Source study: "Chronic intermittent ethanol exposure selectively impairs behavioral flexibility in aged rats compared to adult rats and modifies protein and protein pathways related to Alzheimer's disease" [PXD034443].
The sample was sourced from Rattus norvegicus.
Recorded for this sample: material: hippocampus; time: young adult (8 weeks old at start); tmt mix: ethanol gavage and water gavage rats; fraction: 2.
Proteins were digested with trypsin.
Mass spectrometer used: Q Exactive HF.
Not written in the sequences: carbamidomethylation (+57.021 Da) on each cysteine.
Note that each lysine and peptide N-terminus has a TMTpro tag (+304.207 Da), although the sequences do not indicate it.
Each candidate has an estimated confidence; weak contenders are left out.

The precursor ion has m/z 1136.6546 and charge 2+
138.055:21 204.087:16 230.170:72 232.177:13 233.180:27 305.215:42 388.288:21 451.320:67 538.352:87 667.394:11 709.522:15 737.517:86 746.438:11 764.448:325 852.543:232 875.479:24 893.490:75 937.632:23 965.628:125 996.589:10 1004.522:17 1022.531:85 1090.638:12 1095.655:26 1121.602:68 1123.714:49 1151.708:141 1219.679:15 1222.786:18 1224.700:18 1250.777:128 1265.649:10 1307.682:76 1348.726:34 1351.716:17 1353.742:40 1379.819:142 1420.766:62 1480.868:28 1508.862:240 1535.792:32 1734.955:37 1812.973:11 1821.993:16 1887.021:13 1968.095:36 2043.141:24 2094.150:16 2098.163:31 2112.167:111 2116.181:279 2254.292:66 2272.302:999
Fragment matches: 451.320 (y1 +K), 538.352 (y2 +S), 667.394 (y3 +E), 764.448 (y4 +P), 893.490 (y5 +E), 1022.531 (y6 +E), 1121.602 (y7 +V), 1307.682 (y8 +W), 1420.766 (y9 +I), 1535.792 (y10 +D), 737.517 (b1 +K), 852.543 (b2 +D), 965.628 (b3 +I), 1151.708 (b4 +W), 1250.777 (b5 +V), 1379.819 (b6 +E), 1508.862 (b7 +E), 1734.955 (b9 +PE), 1821.993 (b10 +S), 746.438 (y4-H2O), 875.479 (y5-H2O), 1004.522 (y6-H2O), 709.522 (a1), 937.632 (a3), 1123.714 (a4), 1222.786 (a5), 1480.868 (a7), 2272.302 (precursor), 305.215 (intact tag)
Peptide: KDIWVEEPESK - 99%
Mass error: +0.6 ppm | Matched intensity: 78% | Bond coverage: 10 of 10 | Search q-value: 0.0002 | From protein: Amine oxidase [flavin-containing] A (Maoa, P21396) | Protein positions: 469-479 | Precursor neutral mass: 2271.295 Da